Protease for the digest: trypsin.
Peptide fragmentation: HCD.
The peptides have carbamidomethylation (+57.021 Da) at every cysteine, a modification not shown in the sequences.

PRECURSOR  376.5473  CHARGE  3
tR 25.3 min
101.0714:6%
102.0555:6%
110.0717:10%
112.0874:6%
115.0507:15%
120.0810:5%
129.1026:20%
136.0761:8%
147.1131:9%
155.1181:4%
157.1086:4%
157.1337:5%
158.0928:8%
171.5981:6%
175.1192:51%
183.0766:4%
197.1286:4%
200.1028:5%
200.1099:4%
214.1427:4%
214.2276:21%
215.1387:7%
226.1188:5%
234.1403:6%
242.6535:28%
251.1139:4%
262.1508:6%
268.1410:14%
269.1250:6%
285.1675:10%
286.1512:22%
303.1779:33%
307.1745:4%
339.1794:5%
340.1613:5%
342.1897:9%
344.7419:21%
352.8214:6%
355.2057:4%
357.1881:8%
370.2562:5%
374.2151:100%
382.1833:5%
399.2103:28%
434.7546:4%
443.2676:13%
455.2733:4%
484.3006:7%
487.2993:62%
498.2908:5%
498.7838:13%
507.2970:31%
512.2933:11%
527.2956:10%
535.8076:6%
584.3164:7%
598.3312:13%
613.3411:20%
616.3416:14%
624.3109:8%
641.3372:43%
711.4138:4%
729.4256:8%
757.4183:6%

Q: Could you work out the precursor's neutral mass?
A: M = (m/z − 1.00728) × 3 = 1126.620 Da.

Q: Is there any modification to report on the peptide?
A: None to report.

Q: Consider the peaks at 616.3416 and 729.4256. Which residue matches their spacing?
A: A difference of 113.0840 is observed; it matches leucine or isoleucine (L/I), residue mass 113.0841.

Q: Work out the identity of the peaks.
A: {"imm Q": 101.0714, "imm E": 102.0555, "imm R-NH3": 112.0874, "b2": 115.0507, "y1-H2O": 157.1086, "y1-NH3": 158.0928, "y1": 175.1192, "internal AQ": 200.1028, "b4²⁺": 200.1099, "y2-H2O": 285.1675, "y2-NH3": 286.1512, "y2": 303.1779, "internal GQR": 342.1897, "y3-NH3": 357.1881, "y3": 374.2151, "b4-NH3": 382.1833, "b4": 399.2103, "y7-NH3²⁺": 434.7546, "y7²⁺": 443.2676, "internal GQRL": 455.2733, "a5": 484.3006, "y4": 487.2993, "y8-H2O²⁺": 498.2908, "y8-NH3²⁺": 498.7838, "y8²⁺": 507.2970, "b5": 512.2933, "y9-NH3²⁺": 527.2956, "y9²⁺": 535.8076, "y5-H2O": 598.3312, "a6": 613.3411, "y5": 616.3416, "b6-NH3": 624.3109, "b6": 641.3372, "y6-H2O": 711.4138, "y6": 729.4256}

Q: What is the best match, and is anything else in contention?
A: GGQRLELAQR
Probability: 0.99